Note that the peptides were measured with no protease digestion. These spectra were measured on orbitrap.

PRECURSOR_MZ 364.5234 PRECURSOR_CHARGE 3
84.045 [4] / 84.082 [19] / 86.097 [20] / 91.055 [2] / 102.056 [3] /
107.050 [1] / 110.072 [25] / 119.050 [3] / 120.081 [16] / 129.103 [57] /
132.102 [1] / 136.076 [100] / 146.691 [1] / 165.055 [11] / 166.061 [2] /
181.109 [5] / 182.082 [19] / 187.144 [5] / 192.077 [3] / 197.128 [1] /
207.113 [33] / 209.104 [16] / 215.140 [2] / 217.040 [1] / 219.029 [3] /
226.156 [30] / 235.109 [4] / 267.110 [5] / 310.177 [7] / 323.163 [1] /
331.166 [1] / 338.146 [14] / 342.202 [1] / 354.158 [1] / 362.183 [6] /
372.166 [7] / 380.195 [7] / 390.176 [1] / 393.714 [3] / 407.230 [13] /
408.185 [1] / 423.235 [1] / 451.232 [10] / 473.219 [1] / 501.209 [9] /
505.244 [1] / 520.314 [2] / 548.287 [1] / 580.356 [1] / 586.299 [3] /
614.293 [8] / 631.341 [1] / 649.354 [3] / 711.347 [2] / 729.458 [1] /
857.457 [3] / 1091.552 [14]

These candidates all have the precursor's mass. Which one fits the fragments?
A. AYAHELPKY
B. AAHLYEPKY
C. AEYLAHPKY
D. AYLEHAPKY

Result: A, AYAHELPKY. A count of matched b and y ions gives 8 for A, 3 for B, 3 for C and 6 for D.

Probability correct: 99%
Annotated peaks:
  136.08 imm(Y)
  207.11 a2
  226.16 internal-PK
  110.07 imm(H)
  86.10 imm(L/I)
  182.08 y1
  84.08 imm(K-NH3)
  209.10 internal-AH
  1091.55 precursor
  338.15 internal-AHE
  407.23 y3
  451.23 internal-AHEL
  501.21 internal-YAHE
  372.17 internal-YAH
  310.18 y2
  380.20 internal-HEL
  362.18 internal-HEL-H2O
  181.11 internal-AH-CO
  267.11 internal-HE
  235.11 b2
  84.05 imm(E-H2O)
  102.06 imm(E)
  649.35 y5
  857.46 y7
  393.71 y6++
  520.31 y4
  631.34 y5-H2O